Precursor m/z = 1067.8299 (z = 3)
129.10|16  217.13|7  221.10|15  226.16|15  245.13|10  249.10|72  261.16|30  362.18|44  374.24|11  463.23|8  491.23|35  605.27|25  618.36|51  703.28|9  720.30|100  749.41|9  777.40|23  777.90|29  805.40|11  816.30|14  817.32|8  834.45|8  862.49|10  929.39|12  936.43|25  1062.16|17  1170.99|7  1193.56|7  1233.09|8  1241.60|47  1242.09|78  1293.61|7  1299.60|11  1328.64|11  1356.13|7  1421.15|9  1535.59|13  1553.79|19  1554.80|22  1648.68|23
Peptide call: (-17.03)-QHLENDPGSNEDTDIPKGYMDLMPFINK [fairly confident]
Chemical formula: C139H209N35O48S2
Matched intensity: 71%
From protein: Thioredoxin-like protein 1 (TXNL1, O43396)
Protein positions: 105-132
Organism: Homo sapiens
Ions assigned:
129.10	y1-H2O
217.13	int(PF-CO)
221.10	a2
226.16	int(PK)
245.13	int(PF)
249.10	b2
261.16	y2
362.18	b3
374.24	y3
463.23	a4
491.23	b4
605.27	b5
618.36	y5
703.28	b6-NH3
720.30	b6
749.41	y6
777.40	y13²⁺
777.90	y13²⁺+i
862.49	y7
1062.16	precursor-NH3³⁺
1328.64	y11
1356.13	y24²⁺
1535.59	b14
1553.79	y13
1554.80	y13+i
1648.68	b15

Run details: Organism: Homo sapiens. Experimental condition: extract: whole proteome; method: triplex SILAC (light/medium/heavy), basic reversed-phase fractionation, Q Exactive; silac mix: light DMSO, medium lenalidomide 1 uM, heavy lenalidomide 10 uM; fraction: 13. Digestion protease: trypsin. Fragmentation: HCD.